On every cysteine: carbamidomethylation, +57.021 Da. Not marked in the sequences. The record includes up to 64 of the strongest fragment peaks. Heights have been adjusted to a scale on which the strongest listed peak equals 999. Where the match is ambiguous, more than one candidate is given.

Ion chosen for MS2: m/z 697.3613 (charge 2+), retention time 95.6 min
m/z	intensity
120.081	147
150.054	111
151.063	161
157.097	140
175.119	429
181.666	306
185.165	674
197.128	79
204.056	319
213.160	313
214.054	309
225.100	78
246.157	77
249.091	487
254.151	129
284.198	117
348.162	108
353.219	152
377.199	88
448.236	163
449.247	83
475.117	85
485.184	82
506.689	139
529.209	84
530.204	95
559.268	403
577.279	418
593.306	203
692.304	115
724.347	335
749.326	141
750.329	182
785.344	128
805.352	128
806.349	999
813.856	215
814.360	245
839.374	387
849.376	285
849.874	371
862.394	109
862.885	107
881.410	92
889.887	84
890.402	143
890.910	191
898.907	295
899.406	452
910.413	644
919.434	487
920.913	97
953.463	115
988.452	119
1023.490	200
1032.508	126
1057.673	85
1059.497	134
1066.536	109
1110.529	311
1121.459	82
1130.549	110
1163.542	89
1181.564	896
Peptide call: VIASLADMGFVDR (0.99)
Mods: none
Share of listed intensity explained: 33%
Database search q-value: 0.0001
From protein: HTH-type transcriptional regulator Rv0880 (Rv0880, P9WMF1)
Observed mass: 1392.708 Da
Residues the ladder does not order: V1-I2, G9-D12
Fragment matches: 175.119 y1, 593.306 y5, 724.347 y6, 839.374 y7, 910.413 y8, 1023.490 y9, 1110.529 y10, 1181.564 y11, 213.160 b2, 284.198 b3, 353.219 b4-H2O, 185.165 a2, 120.081 F immonium

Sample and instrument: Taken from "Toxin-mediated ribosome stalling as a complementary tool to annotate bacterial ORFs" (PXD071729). The origin of the sample is Mycobacterium tuberculosis H37Rv. Digestion of the proteins employed trypsin. MS used: Orbitrap Eclipse.